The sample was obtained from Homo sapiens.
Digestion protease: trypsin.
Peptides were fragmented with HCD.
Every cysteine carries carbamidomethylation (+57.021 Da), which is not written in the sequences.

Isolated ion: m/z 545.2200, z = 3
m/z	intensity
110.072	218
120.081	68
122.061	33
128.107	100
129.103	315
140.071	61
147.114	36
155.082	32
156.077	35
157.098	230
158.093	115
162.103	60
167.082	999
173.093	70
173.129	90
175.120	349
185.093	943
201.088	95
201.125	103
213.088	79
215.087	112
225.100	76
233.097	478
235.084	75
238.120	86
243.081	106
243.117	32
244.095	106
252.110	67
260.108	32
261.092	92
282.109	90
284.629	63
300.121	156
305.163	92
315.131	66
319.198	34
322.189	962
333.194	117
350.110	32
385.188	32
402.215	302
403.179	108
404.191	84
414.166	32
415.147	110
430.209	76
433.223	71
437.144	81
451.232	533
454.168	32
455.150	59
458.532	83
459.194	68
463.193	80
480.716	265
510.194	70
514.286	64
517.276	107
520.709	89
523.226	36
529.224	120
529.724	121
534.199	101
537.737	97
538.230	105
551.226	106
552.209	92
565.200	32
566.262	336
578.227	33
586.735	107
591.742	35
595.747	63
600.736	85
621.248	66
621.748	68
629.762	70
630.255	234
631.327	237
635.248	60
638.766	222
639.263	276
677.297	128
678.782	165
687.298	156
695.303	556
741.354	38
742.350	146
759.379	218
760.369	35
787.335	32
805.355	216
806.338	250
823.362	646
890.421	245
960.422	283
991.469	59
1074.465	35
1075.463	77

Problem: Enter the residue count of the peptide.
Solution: It has 13 residues.

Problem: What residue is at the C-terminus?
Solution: Residue: arginine (R).

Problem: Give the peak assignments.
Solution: 175.12 = y1, 322.19 = y2, 451.23 = y3, 566.26 = y4, 695.30 = y5, 823.36 = y6, 960.42 = y7, 480.72 = y7++, 1074.47 = y8, 537.74 = y8++, 638.77 = y10++, 687.30 = y11++, 458.53 = y11+++, 261.09 = b2, 158.09 = y1-NH3, 305.16 = y2-NH3, 433.22 = y3-H2O, 677.30 = y5-H2O, 805.36 = y6-H2O, 806.34 = y6-NH3, 403.18 = y6-H2O++, 529.22 = y8-NH3++, 586.74 = y9-NH3++, 629.76 = y10-H2O++, 630.26 = y10-NH3++, 678.78 = y11-NH3++, 243.08 = b2-H2O, 233.10 = a2, 157.10 = internal PS-CO, 167.08 = internal PS-H2O, 185.09 = internal PS, 252.11 = internal NH, 282.11 = internal PSD-H2O, 300.12 = internal PSD, 414.17 = internal PSDN, 454.17 = internal SDNH, 510.19 = internal HQED, 551.23 = internal PSDNH, 110.07 = immonium H, 120.08 = immonium F, 529.72 = y8-NH3++ 13C, 639.26 = y10++ 13C

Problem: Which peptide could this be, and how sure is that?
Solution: EMPSDNHQEDEFR
Probability correct: 90%